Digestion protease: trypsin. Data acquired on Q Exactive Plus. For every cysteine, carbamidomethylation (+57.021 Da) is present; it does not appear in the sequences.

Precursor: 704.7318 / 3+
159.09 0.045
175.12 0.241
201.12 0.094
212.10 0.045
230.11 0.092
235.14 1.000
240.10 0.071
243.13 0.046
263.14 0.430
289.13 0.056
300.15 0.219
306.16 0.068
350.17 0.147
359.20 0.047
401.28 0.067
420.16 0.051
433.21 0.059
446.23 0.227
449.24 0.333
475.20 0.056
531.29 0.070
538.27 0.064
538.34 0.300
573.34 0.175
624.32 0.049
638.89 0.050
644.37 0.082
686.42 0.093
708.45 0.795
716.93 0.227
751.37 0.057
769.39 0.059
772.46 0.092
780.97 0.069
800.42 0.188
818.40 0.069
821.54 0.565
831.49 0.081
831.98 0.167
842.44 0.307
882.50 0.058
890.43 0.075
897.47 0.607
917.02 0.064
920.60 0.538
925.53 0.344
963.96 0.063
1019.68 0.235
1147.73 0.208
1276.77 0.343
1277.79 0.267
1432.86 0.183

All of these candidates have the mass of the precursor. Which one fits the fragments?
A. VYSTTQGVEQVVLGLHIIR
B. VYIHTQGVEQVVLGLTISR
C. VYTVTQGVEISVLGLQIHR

Select A (VYSTTQGVEQVVLGLHIIR). Count the b and y ions that match: 17 for A, 3 for B and 3 for C.

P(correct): 99%
Assignments: a2 235.14, y6 708.45, y7 821.54, y8 920.60, b2 263.14, y17^2 925.53, y11 1276.77, y4 538.34, y1 175.12, y9 1019.68, y13^2 716.93, y10 1147.73, y13 1432.86, b3 350.17, y14-NH3^2 772.46, int(TQ) 230.11, y15^2 831.49, b8-H2O 818.40, y14^2 780.97, y3 401.28, y17-NH3^2 917.02, b4-H2O 433.21, y11^2 638.89, int(TQ-H2O) 212.10